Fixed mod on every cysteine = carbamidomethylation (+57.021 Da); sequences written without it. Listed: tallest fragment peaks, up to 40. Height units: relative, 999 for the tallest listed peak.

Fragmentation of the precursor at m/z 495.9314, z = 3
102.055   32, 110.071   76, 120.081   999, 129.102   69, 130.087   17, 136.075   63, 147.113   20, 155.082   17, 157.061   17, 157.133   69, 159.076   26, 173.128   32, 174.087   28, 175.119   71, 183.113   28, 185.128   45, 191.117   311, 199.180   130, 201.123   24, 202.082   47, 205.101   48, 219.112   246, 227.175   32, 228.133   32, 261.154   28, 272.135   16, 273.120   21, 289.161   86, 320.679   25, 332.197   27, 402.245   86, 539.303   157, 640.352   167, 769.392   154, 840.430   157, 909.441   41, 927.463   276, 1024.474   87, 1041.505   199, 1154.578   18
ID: FALLNSAETHLNR (very high)
Modified residues: none
Monoisotopic mass: 1484.7736 Da
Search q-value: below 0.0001
Observed mass: 1484.772 Da
Order taken from the database: F1-A2
Annotation: 102.055 is immonium E | 110.071 is immonium H | 120.081 is immonium F | 157.133 is internal AL-CO | 159.076 is internal SA | 174.087 is internal NS-CO | 175.119 is y1 | 185.128 is internal AL | 191.117 is a2 | 199.180 is internal LL-CO | 202.082 is internal NS | 219.112 is b2 | 227.175 is internal LL | 228.133 is internal LN | 272.135 is y2-NH3 | 273.120 is internal NSA | 289.161 is y2 | 320.679 is y5²⁺ | 332.197 is b3 | 402.245 is y3 | 539.303 is y4 | 640.352 is y5 | 769.392 is y6 | 840.430 is y7 | 927.463 is y8 | 1024.474 is y9-NH3 | 1041.505 is y9 | 1154.578 is y10

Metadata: The sample: material: cell pellet. Digest: trypsin. For these measurements the instrument was Q Exactive.